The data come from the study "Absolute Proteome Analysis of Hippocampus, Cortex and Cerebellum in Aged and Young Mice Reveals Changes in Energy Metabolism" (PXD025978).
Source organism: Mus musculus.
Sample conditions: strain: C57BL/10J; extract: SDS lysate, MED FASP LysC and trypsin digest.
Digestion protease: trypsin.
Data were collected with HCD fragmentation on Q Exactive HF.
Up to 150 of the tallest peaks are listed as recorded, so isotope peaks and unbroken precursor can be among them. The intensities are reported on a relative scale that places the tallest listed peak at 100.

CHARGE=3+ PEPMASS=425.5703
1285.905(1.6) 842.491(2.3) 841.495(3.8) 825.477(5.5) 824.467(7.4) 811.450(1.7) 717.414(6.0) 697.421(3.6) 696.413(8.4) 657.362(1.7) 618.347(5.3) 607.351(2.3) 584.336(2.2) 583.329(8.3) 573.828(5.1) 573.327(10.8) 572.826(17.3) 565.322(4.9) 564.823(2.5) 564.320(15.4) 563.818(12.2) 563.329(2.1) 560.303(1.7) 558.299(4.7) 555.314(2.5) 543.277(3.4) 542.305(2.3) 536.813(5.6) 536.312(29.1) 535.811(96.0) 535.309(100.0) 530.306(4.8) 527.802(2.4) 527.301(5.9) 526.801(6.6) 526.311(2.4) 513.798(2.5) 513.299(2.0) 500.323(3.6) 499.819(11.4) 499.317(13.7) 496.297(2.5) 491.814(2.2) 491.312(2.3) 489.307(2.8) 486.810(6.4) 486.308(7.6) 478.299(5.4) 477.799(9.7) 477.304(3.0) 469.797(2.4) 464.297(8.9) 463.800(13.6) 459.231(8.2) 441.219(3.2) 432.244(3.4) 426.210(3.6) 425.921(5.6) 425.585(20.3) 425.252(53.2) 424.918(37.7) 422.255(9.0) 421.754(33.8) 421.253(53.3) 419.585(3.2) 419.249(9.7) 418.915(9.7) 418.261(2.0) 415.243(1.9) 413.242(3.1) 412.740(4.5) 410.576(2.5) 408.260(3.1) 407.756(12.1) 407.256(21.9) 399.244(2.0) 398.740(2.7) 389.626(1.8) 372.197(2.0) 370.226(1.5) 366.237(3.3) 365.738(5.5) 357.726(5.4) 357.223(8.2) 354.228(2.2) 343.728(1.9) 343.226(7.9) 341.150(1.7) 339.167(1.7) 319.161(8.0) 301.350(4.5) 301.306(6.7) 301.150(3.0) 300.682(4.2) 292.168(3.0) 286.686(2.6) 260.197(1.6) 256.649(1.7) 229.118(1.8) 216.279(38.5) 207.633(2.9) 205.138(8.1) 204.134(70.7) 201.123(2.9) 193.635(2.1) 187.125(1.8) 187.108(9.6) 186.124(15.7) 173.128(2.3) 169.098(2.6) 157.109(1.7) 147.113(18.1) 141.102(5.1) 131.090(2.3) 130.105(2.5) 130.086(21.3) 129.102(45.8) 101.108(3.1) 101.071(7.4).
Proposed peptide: RSQSVVEAGTLK
Assignment confidence: 90%
Other contenders: none close
Calculated mass: 1273.6990 Da | Precursor mass error: -7.8 ppm
Assigned peaks:
m/z 129.10: y1-H2O
m/z 130.09: y1-NH3
m/z 147.11: y1
m/z 459.23: b4
m/z 101.07: imm(Q)
m/z 717.41: y7
m/z 618.35: y6
m/z 530.31: a5
m/z 558.30: b5
m/z 441.22: b4-H2O
m/z 101.11: imm(K)
m/z 201.12: y4-NH3(2+)
m/z 489.31: y5
m/z 130.11: y1-H2O M+1
m/z 131.09: y1-NH3 M+1
m/z 372.20: b3
m/z 418.26: y4
m/z 657.36: b6
m/z 260.20: y2